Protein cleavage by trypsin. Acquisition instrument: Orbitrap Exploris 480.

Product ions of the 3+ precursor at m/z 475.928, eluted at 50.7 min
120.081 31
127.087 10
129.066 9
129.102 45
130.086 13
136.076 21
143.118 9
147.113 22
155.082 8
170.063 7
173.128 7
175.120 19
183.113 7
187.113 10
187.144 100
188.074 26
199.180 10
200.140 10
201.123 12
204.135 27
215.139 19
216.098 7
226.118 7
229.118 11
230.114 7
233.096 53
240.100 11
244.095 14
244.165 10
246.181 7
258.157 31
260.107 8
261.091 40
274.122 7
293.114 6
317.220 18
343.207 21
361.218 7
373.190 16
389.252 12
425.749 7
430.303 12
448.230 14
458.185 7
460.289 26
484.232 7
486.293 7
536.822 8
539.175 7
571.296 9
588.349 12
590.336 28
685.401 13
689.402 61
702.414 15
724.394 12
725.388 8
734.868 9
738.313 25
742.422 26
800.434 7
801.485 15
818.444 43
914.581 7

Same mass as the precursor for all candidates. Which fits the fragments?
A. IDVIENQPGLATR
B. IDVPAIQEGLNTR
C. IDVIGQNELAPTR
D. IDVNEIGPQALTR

Which one? D, IDVNEIGPQALTR. Ion types: b and y; matched: 4 for A, 2 for B, 4 for C and 8 for D.

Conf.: 99%
Assigned peaks: y2-H2O+ (258.157) | y4+ (460.289) | y7+ (742.422) | y6++ (343.207) | y1+ (175.120) | y6+ (685.401) | y5+ (588.349) | y3+ (389.252) | a2+ (201.123) | b2+ (229.118)
Looks chimeric with: MEVC[Carbamidomethyl]LLGK, charge 2, m/z 475.25; its peaks: y1+ (147.113) | y2+ (204.135) | b2+ (261.091) | y3+ (317.220) | y4+ (430.303) | y5+ (590.336) | y6+ (689.402) | y7+ (818.444)